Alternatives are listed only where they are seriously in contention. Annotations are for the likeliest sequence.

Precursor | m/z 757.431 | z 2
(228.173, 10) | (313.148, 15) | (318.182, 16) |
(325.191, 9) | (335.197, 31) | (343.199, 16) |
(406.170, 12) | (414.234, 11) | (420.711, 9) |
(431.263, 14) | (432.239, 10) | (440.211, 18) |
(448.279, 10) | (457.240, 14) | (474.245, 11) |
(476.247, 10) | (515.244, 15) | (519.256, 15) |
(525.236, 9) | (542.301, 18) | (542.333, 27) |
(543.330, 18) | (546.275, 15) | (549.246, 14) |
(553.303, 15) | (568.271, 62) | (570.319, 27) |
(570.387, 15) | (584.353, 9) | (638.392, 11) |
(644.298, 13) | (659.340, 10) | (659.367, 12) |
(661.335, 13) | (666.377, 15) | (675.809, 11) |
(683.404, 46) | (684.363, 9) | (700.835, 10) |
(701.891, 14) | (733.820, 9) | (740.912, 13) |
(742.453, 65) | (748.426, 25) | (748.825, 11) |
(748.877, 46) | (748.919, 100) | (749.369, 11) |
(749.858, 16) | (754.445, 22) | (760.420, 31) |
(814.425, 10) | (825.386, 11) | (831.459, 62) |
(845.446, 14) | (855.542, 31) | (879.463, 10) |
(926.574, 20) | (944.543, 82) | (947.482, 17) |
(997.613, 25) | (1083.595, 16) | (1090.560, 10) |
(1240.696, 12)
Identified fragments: 318.182 y3 +NGK | 431.263 y4 +L | 659.367 y6 +ID | 760.420 y7 +T | 831.459 y8 +A | 944.543 y9 +I | 228.173 b2 +KV | 343.199 b3 +D | 457.240 b4 +N | 570.319 b5 +I | 683.404 b6 +I | 754.445 b7 +A | 1083.595 b10 +TID | 542.301 b10(2+) | 414.234 y4-NH3 | 814.425 y8-NH3 | 325.191 b3-H2O | 440.211 b4-NH3 | 553.303 b5-NH3 | 666.377 b6-NH3 | 542.333 a5 | 748.426 precursor-H2O(2+) | 748.919 precursor-NH3(2+)
Interpretation: KVDNIIATIDLNGK (very high, 99%)
Modified residues: none
Chemical formula: C66H116N18O22
Theoretical neutral mass: 1512.8512 Da
Explained intensity: 47%
Bond coverage: 9 of 13
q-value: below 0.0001
Source protein: Transketolase domain protein (NU08_3298, A0A444VWA3)
Position in protein: 169-182
Observed mass: 1512.847 Da
Order not shown by the fragments: K1-V2, I9-D10, N12-K14

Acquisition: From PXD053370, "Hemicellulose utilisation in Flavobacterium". The sample under study is from Flavobacterium sp. F52. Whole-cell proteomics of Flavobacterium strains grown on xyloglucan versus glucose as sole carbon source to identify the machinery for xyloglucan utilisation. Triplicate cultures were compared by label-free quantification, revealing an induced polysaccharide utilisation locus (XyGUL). The sample: strain: DSM2064 (UW101); material: whole cells; medium: minimal A medium with xyloglucan. Digestion enzyme: trypsin. Source instrument: Orbitrap Fusion.